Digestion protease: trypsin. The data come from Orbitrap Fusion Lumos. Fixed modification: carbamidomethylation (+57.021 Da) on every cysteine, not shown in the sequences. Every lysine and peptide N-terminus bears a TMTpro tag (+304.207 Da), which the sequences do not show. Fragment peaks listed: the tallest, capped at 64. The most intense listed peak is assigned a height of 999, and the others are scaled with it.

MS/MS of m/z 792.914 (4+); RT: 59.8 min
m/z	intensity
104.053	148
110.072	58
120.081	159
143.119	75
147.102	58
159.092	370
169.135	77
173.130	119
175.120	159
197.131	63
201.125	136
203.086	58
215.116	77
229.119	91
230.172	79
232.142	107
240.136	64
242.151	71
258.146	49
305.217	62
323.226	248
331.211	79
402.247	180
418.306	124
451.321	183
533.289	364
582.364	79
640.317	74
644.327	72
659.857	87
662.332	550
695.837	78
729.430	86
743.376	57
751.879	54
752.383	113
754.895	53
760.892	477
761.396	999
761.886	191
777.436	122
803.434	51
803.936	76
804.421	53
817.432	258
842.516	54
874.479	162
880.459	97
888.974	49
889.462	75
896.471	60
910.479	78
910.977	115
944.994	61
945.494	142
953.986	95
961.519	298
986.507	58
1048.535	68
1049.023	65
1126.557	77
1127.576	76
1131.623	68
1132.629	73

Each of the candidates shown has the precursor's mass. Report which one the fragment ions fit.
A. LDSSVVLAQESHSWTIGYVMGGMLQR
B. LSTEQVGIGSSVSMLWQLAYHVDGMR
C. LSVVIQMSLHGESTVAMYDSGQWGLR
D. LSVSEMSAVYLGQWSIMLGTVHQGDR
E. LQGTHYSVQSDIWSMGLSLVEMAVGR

E, LQGTHYSVQSDIWSMGLSLVEMAVGR.

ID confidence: confident
Peak labels:
  175.120 y1 +R
  232.142 y2 +G
  331.211 y3 +V
  402.247 y4 +A
  533.289 y5 +M
  662.332 y6 +E
  761.396 y7 +V
  874.479 y8 +L
  961.519 y9 +S
  1131.623 y11 +GL
  418.306 b1 +L
  659.857 b9²⁺
  760.892 b11²⁺ +SD
  817.432 b12²⁺ +I
  910.479 b13²⁺ +W
  953.986 b14²⁺ +S
  215.116 y2-NH3
  644.327 y6-H2O
  751.879 b11-H2O²⁺
  752.383 b11-NH3²⁺
  944.994 b14-H2O²⁺
  173.130 int. LS-CO
  201.125 int. LS
  203.086 int. MA
  229.119 int. DI
  240.136 int. GLS-H2O
  258.146 int. GLS
  104.053 imm(M)
  110.072 imm(H)
  159.092 imm(W)
  305.217 cleaved tag
  910.977 b13²⁺+i
  1132.629 y11+i